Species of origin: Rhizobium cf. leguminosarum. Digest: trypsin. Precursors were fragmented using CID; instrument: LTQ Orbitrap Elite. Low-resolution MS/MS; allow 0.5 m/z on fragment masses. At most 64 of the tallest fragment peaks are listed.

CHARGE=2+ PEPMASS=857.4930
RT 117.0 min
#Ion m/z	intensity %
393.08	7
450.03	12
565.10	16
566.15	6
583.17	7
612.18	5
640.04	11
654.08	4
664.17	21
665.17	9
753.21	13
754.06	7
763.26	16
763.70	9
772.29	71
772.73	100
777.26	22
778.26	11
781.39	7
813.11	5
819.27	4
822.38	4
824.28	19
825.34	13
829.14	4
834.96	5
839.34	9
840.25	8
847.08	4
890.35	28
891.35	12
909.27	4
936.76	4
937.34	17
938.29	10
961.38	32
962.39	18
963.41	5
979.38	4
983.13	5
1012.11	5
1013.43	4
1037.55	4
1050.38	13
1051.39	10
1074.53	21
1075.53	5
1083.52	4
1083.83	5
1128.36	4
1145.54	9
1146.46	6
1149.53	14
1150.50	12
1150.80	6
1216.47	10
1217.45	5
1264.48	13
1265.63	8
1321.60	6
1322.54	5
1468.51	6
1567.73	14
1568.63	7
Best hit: GIPTEAAIALIVN[+0.9840]GFVK, 0.98
Modified residues: deamidation on N13; Chemical formula: C80H132N18O23; Calculated mass: 1712.9713 Da; Precursor mass error: +0.1 ppm; Precursor neutral mass: 1712.971 Da
Annotated peaks: y(15)^2 772.73, y(9) 961.38, y(8) 890.35, y(7) 777.26, y(6) 664.17, y(10) 1074.53, b(9) 824.28, y(9) isotope 962.39, b(10) 937.34, y(15)-H2O^2 763.26, y(5) 565.10, b(16) 1567.73, b(12) 1149.53, b(11) 1050.38, b(8) 753.21, b(13) 1264.48, b(9) isotope 825.34, b(12) isotope 1150.50, y(4) 450.03, y(8) isotope 891.35, b(7) 640.04, y(7) isotope 778.26, b(11) isotope 1051.39, b(10) isotope 938.29, y(12) 1216.47, y(6) isotope 665.17, y(11) 1145.54, b(13) isotope 1265.63, b(16) isotope 1568.63, b(8) isotope 754.06, y(3) 393.08, y(5) isotope 566.15, y(11) isotope 1146.46, b(15) 1468.51, b(14) 1321.60, y(12) isotope 1217.45, y(10) isotope 1075.53, a(7) 612.18, b(14) isotope 1322.54, a(10) 909.27